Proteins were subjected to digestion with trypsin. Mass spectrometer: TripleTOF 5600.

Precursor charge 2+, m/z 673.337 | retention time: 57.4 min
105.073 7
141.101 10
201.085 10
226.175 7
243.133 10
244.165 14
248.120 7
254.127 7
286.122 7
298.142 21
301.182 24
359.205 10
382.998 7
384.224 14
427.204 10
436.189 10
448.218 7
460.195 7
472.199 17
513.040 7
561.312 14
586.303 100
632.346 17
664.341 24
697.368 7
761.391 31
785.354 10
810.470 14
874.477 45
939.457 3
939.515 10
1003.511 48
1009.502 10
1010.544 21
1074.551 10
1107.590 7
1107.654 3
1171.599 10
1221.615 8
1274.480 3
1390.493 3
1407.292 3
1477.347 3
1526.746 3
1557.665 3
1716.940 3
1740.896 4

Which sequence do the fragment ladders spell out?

The uncharged mass of the precursor at m/z 673.337 (2+) is 1344.659 Da.

With water plus a proton (19.018) as the starting point, the y ladder from the C-terminus reads:
y2 244.165: +225.147 = a gap that fits K + P (order open)
y3 301.182: +57.017 = G
y4 448.218: +147.036 = M(+15.99)
y5 561.312: +113.094 = L/I
y6 632.346: +71.034 = A
y7 761.391: +129.045 = E
y8 874.477: +113.086 = L/I
y9 1003.511: +129.034 = E
y10 1074.551: +71.040 = A
y11 1171.599: +97.048 = P
Whole peptide (MH+) minus the last y ion: 174.07 = maybe S + S

b series | from N-terminus | start H+ (1.007):
b 472.199: +471.192 = residues left unassigned
b 785.354: +313.155 = residues left unassigned

The steps fix [gap 174.07]PAELEALM(ox)G[gap 225.147], where a mass stands for residues that they leave open. Each L may be isoleucine.

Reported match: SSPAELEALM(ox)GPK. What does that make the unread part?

The gap of 174.07 is SS, calculated 174.064.
The gap of 225.147 is PK, calculated 225.148.
Its calculated mass is 1344.660 Da, and the precursor gives 1344.659.

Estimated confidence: high
Ions assigned: 244.165 [y2 +PK], 301.182 [y3 +G], 448.218 [y4 +M(ox)], 561.312 [y5 +L], 632.346 [y6 +A], 761.391 [y7 +E], 874.477 [y8 +L], 1003.511 [y9 +E], 1074.551 [y10 +A], 1171.599 [y11 +P], 586.303 [y11^2+], 472.199 [b5], 785.354 [b8 +LEA], 384.224 [y4-CH4SO], 810.470 [y8-CH4SO], 939.515 [y9-CH4SO], 1010.544 [y10-CH4SO], 664.341 [prec-H2O^2+], 201.085 [internal-AE], 243.133 [internal-EL]